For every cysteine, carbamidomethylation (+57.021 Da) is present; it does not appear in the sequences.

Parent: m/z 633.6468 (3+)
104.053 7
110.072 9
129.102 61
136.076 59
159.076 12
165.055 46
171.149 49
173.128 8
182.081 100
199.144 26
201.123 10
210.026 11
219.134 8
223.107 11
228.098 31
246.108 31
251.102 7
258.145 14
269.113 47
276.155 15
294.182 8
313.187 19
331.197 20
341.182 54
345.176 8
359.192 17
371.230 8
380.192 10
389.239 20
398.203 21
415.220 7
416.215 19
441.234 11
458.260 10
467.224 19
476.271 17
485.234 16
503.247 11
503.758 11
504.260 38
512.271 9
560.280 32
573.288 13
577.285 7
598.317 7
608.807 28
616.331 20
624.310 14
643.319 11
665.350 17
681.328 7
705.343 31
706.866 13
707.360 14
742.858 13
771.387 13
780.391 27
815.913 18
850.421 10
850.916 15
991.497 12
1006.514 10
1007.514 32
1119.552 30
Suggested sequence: VVTDPRADHQPLTEASY
ID confidence: confident
Modified residues: none; Error: +0.8 ppm; Precursor neutral mass: 1897.919 Da; Order not shown by the fragments: T3-D4, R6-H9, T13-A15
Annotation: immonium H 110.072 | immonium Y 136.076 | internal AS 159.076 | a2 171.149 | internal VT-CO 173.128 | y1 182.081 | b2 199.144 | internal VT 201.123 | y2-H2O 251.102 | y2 269.113 | b4 415.220 | internal PLTE 441.234 | b5 512.271 | b10++ 560.280 | internal PRADH 577.285 | b11++ 608.807 | b12++ 665.350 | internal PRADHQ 705.343 | b13-H2O++ 706.866 | b13-NH3++ 707.360 | y13++ 742.858 | b14-H2O++ 771.387 | b15++ 815.913 | b16-H2O++ 850.421 | b16-NH3++ 850.916 | b9 991.497 | b10 1119.552

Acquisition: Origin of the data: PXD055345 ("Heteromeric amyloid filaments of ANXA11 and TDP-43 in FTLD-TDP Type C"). Species: Homo sapiens. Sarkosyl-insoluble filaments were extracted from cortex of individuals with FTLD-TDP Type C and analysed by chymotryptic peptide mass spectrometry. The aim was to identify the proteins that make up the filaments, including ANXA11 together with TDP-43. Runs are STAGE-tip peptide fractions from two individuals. Digestion enzyme: chymotrypsin. Acquired on Q Exactive Plus with HCD.